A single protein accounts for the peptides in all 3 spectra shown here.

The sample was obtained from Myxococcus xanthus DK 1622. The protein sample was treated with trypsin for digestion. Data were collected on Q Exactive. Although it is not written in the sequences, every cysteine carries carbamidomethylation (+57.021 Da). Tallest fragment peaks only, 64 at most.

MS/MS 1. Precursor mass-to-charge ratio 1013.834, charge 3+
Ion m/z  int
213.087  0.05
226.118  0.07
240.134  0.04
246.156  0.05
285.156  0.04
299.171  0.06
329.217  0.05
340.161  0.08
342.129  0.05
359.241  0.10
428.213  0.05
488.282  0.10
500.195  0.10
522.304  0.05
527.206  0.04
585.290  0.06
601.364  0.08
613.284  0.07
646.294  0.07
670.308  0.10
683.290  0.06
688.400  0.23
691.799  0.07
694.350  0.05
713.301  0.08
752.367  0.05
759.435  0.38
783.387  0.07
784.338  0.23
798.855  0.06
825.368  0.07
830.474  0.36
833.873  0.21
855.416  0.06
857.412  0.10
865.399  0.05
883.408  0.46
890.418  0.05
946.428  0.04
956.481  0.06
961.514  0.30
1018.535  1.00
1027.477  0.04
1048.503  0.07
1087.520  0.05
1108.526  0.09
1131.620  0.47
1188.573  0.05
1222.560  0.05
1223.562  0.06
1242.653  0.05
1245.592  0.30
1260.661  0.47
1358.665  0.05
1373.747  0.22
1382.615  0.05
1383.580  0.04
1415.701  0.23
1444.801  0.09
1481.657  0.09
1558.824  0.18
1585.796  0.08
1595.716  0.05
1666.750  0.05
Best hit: VTGVGGHSGMPQNCVNALELGMAASLELAR
Assignment confidence: 0.99
Explained peaks: 226.118 -> internal-PQ, 240.134 -> b3-H2O, 246.156 -> y2, 285.156 -> internal-VNA, 299.171 -> internal-NAL, 340.161 -> internal-PQN, 359.241 -> y3, 428.213 -> internal-NALE, 488.282 -> y4, 500.195 -> internal-PQNC, 601.364 -> y5, 683.290 -> b14-NH3^2+, 688.400 -> y6, 691.799 -> b14^2+, 713.301 -> internal-PQNCVN, 752.367 -> b9, 759.435 -> y7, 825.368 -> b17-NH3^2+, 830.474 -> y8, 833.873 -> b17^2+, 855.416 -> a10, 865.399 -> b10-H2O, 883.408 -> b10, 890.418 -> b18^2+, 946.428 -> b19-NH3^2+, 961.514 -> y9, 1018.535 -> y10, 1108.526 -> b12, 1131.620 -> y11, 1222.560 -> b13, 1223.562 -> b13 M+1, 1242.653 -> y12-H2O, 1260.661 -> y12, 1373.747 -> y13, 1481.657 -> b15, 1558.824 -> y15, 1595.716 -> b16, 1666.750 -> b17

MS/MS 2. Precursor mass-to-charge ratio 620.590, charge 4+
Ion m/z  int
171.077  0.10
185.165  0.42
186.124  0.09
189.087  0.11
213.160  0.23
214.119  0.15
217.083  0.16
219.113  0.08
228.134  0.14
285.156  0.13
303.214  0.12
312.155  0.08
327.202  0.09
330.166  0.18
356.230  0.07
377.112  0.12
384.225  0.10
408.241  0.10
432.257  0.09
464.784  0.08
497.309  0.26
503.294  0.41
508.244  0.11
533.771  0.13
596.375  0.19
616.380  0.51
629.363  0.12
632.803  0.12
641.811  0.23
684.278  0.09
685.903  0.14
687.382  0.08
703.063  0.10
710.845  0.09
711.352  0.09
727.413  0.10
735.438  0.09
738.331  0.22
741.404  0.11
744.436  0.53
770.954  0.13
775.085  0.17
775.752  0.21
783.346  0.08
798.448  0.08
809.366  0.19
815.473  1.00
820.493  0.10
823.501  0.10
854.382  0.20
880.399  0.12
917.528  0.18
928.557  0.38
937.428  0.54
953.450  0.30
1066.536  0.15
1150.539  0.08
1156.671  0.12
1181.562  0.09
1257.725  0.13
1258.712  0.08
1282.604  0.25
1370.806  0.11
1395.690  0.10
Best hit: GVTDCLGHVAVLTDLLAQLAERK
Assignment confidence: 0.99
Explained peaks: 185.165 -> internal-VL-CO, 189.087 -> internal-TD-CO, 213.160 -> internal-VL, 217.083 -> internal-TD, 303.214 -> y2, 312.155 -> internal-LTD-H2O, 330.166 -> internal-LTD, 377.112 -> internal-TDC, 384.225 -> internal-AQLA, 408.241 -> y7^2+, 432.257 -> y3, 464.784 -> y8^2+, 503.294 -> y4, 616.380 -> y5, 629.363 -> y11^2+, 685.903 -> y12^2+, 703.063 -> y19^3+, 710.845 -> b14-H2O^2+, 711.352 -> b14-H2O^2+ M+1, 727.413 -> y6-NH3, 735.438 -> y13^2+, 741.404 -> y20^3+, 744.436 -> y6, 770.954 -> y14^2+, 775.085 -> y21^3+, 798.448 -> y7-NH3, 815.473 -> y7, 820.493 -> y15^2+, 917.528 -> y17^2+, 928.557 -> y8, 1156.671 -> y10, 1257.725 -> y11, 1370.806 -> y12

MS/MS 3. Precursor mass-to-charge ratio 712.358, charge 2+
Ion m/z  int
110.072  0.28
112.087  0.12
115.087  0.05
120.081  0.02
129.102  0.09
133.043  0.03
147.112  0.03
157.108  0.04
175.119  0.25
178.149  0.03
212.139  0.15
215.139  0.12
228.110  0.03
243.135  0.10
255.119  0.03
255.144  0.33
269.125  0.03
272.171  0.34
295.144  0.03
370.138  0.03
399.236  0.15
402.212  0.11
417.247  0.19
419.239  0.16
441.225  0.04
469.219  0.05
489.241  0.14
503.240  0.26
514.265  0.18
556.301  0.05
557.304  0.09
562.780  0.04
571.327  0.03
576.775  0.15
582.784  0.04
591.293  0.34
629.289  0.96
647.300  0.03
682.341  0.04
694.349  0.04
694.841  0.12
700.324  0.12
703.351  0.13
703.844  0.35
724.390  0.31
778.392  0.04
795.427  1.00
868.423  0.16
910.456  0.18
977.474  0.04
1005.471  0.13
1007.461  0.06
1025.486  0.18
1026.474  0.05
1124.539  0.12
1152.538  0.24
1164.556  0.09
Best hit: LERDDAPAHFPR
Assignment confidence: 0.99
Explained peaks: 110.072 -> imm. H, 112.087 -> imm. R-NH3, 120.081 -> imm. F, 157.108 -> y1-H2O, 175.119 -> y1, 215.139 -> a2, 243.135 -> b2, 255.144 -> y2-NH3, 272.171 -> y2, 399.236 -> b3, 402.212 -> y3-NH3, 419.239 -> y3, 503.240 -> b9^2+, 514.265 -> b4, 556.301 -> y4, 576.775 -> b10^2+, 582.784 -> y10-NH3^2+, 591.293 -> y10^2+, 629.289 -> b5, 647.300 -> y11-NH3^2+, 700.324 -> b6, 703.351 -> precursor-H2O^2+, 703.844 -> precursor-NH3^2+, 724.390 -> y6, 778.392 -> y7-NH3, 795.427 -> y7, 868.423 -> b8, 910.456 -> y8, 977.474 -> a9, 1005.471 -> b9, 1007.461 -> y9-H2O, 1025.486 -> y9, 1152.538 -> b10, 1164.556 -> y10-NH3

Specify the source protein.
Peptidase homolog, M20 family (MXAN_0255, Q1DFN7).

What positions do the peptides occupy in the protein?
GVTDCLGHVAVLTDLLAQLAERK (123-145), VTGVGGHSGMPQNCVNALELGMAASLELAR (211-240), LERDDAPAHFPR (314-325).

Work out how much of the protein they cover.
Covered residues: 65/431 (15%).